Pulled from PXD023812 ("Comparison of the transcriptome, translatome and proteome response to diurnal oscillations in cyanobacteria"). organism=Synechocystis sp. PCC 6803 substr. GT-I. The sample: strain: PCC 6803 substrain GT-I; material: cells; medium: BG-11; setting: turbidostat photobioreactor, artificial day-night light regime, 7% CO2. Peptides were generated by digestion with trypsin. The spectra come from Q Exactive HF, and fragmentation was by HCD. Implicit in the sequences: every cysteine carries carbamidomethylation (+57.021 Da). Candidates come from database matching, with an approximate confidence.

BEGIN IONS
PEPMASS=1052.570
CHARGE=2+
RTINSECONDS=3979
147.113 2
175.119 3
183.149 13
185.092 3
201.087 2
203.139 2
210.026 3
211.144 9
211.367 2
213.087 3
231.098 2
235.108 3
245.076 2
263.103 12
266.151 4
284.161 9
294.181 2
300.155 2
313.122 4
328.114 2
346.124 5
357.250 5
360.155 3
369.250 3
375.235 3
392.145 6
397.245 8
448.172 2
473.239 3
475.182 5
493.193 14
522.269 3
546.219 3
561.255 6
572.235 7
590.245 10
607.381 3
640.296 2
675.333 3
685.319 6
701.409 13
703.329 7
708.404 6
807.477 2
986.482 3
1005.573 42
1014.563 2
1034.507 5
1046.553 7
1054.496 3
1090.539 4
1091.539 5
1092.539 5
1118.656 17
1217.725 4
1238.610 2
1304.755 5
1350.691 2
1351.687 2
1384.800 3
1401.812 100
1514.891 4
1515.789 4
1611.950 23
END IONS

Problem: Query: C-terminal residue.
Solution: Arginine [R].

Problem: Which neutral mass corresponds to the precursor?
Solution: 2103.125 Da. Working: subtract the proton mass 1.00728 from the m/z, then multiply by 2.

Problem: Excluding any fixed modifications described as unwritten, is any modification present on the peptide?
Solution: Negative.

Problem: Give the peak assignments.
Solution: {"175.12": "y1 +R", "375.24": "y3 +SL", "708.40": "y6 +GYI", "807.48": "y7 +V", "1005.57": "y9 +PT", "1118.66": "y10 +L", "1217.73": "y11 +V", "1304.76": "y12 +S", "1401.81": "y13 +P", "701.41": "y13^2", "1514.89": "y14 +I", "1611.95": "y15 +P", "263.10": "b2 +FD", "392.15": "b3 +E", "493.19": "b4 +T", "590.25": "b5 +P", "703.33": "b6 +I", "986.48": "b9 +PSV", "475.18": "b4-H2O", "572.24": "b5-H2O", "685.32": "b6-H2O", "235.11": "a2", "675.33": "a6", "183.15": "int(PI-CO)", "185.09": "int(PS)", "211.14": "int(PI)", "213.09": "int(ET-H2O)", "231.10": "int(ET)", "245.08": "int(DE)", "266.15": "int(PSV-H2O)", "284.16": "int(PSV)", "328.11": "int(DET-H2O)", "346.12": "int(DET)", "397.25": "int(IPSV)", "607.38": "int(PIPSVL)"}

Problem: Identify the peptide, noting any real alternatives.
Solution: FDETPIPSVLPTVGYISLR
Estimated confidence: 0.99

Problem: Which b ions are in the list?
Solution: b2, b3, b4, b5, b6 and b9.

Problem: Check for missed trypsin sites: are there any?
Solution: None.

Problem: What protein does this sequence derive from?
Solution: Slr0658 protein (slr0658, P74570), residues 103 to 121.